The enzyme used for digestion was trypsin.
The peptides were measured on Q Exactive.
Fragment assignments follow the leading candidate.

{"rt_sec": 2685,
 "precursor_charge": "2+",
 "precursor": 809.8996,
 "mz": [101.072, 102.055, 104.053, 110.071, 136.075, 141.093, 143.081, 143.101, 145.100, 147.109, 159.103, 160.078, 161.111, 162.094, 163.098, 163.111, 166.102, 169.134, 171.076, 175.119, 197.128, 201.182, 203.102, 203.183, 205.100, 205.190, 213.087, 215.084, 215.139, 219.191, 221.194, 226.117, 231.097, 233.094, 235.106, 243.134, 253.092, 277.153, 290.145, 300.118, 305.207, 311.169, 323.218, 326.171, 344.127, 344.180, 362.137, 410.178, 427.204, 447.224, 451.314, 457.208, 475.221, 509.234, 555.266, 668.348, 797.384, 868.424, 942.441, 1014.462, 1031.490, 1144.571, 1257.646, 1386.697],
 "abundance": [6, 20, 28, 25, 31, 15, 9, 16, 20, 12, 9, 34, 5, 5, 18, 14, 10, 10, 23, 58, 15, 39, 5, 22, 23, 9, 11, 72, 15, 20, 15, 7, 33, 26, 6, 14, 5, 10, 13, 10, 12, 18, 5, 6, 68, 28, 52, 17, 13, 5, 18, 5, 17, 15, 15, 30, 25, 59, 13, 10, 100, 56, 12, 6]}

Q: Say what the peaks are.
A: 101.072 imm. Q, 102.055 imm. E, 104.053 imm. M, 110.071 imm. H, 136.075 imm. Y, 175.119 y1, 203.102 TE-CO internal, 205.100 a2, 213.087 TE-H2O internal, 215.084 b2-H2O, 215.139 EL-CO internal, 231.097 TE internal, 233.094 b2, 235.106 YA internal, 243.134 EL internal, 253.092 HD internal, 277.153 LY internal, 290.145 y2, 326.171 TEL-H2O internal, 344.127 b3-H2O, 344.180 TEL internal, 362.137 b3, 410.178 y3-NH3, 427.204 y3, 447.224 a4, 457.208 b4-H2O, 475.221 b4, 555.266 y4, 668.348 y5, 797.384 y6, 868.424 y7, 1014.462 y8-NH3, 1031.490 y8, 1144.571 y9, 1257.646 y10, 1386.697 y11

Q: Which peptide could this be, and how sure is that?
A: MTELLYAELQHDR
How sure: 99%

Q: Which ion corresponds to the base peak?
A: Assignment for m/z 1031.490: y8, i.e. the last 8 residues (YAELQHDR), charge 1+.

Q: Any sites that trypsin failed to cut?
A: It has none.